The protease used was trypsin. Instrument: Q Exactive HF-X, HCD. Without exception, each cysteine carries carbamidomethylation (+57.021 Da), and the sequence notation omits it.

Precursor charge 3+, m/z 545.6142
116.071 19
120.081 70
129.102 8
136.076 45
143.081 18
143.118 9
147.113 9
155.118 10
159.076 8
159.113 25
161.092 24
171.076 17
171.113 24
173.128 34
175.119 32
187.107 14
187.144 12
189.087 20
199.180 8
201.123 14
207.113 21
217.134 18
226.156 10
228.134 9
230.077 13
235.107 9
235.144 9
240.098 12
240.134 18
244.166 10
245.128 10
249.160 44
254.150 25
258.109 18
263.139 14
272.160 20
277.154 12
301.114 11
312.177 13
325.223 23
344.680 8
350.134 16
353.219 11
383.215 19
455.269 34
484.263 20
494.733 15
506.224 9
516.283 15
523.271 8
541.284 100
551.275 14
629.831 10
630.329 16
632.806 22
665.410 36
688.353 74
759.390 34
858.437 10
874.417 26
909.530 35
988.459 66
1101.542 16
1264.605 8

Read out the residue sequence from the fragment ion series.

The precursor is at m/z 545.6142, its charge is 3+, and its neutral mass is 1633.821 Da.

y ions: C-terminus first, starting mass water plus a proton (19.018):
y1 175.119: +156.101 = R
y2 312.177: +137.058 = H
y3 383.215: +71.038 = A
y4 484.263: +101.048 = T
y5 541.284: +57.021 = G
y6 688.353: +147.069 = F
y7 759.390: +71.037 = A
y8 874.417: +115.027 = D
y9 988.459: +114.042 = N
y10 1101.542: +113.083 = L/I
y11 1264.605: +163.063 = Y
Taking the last y ion from MH+ leaves 370.22 = an unread stretch

For the b series, read from the N-terminus and start from a proton (1.007):
b2 171.113: +170.106 = perhaps A + V, or G + L/I (order unknown)
b3 272.160: +101.047 = T

Given the precursor mass, the b ion at 272.160 and the y ion at 1264.605 break bonds that are 99.07 apart: V

Result: <170.106>TVYLNDAFGTAHR, incomplete where a mass is shown. Read L as L or I.

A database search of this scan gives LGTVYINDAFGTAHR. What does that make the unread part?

- LG: calculated 170.106, observed 170.106
The whole peptide comes to 1633.821 Da, against 1633.821 measured.

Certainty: 0.99
Peak assignments: 175.119 y1, 312.177 y2, 383.215 y3, 484.263 y4, 541.284 y5, 688.353 y6, 344.680 y6++, 759.390 y7, 874.417 y8, 988.459 y9, 494.733 y9++, 1101.542 y10, 551.275 y10++, 1264.605 y11, 632.806 y11++, 171.113 b2, 272.160 b3, 523.271 y5-H2O, 254.150 b3-H2O, 353.219 b4-H2O, 516.283 b5-H2O, 858.437 b8-H2O, 143.118 a2, 244.166 a3, 159.076 internal GT, 173.128 internal TV-CO, 201.123 internal TV, 228.134 internal IN, 230.077 internal ND, 235.144 internal VY-CO, 249.160 internal YI-CO, 263.139 internal VY, 277.154 internal YI, 301.114 internal NDA, 506.224 internal YIND, 120.081 Imm-F, 136.076 Imm-Y